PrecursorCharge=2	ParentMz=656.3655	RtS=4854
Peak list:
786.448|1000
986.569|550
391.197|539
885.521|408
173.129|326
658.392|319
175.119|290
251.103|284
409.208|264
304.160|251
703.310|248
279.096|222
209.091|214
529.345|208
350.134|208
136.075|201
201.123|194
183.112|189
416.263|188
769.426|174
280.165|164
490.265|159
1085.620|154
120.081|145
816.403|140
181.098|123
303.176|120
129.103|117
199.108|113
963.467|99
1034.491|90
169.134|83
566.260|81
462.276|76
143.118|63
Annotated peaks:
| m/z | ion |
|---|---|
| 175.119 | y1 |
| 303.176 | y2 |
| 416.263 | y3 |
| 529.345 | y4 |
| 658.392 | y5 |
| 786.448 | y6 |
| 885.521 | y7 |
| 986.569 | y8 |
| 1085.620 | y9 |
| 769.426 | y6-NH3 |
| 209.091 | b2-H2O |
| 409.208 | b4-H2O |
| 199.108 | a2 |
| 173.129 | internal VT-CO |
| 183.112 | internal VT-H2O |
| 201.123 | internal VT |
Ranking:
1. EPVTVQEILQR (almost certain)
Chemical formula: C57H98N16O19 | Theoretical neutral mass: 1310.7194 Da | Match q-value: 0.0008 | Protein match: Myosin-binding protein C, cardiac-type (Mybpc3, P56741) | Taxon: Rattus norvegicus | Measured neutral mass: 1310.716 Da

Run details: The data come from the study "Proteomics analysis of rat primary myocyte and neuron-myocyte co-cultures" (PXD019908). Species sampled: Rattus norvegicus. Sample details: material: neonatal cardiomyocyte and sympathetic neuron co-culture cells; treatment: co-culture with sympathetic stellate neurons. Protein cleavage by trypsin. Instrument for these spectra: Q Exactive.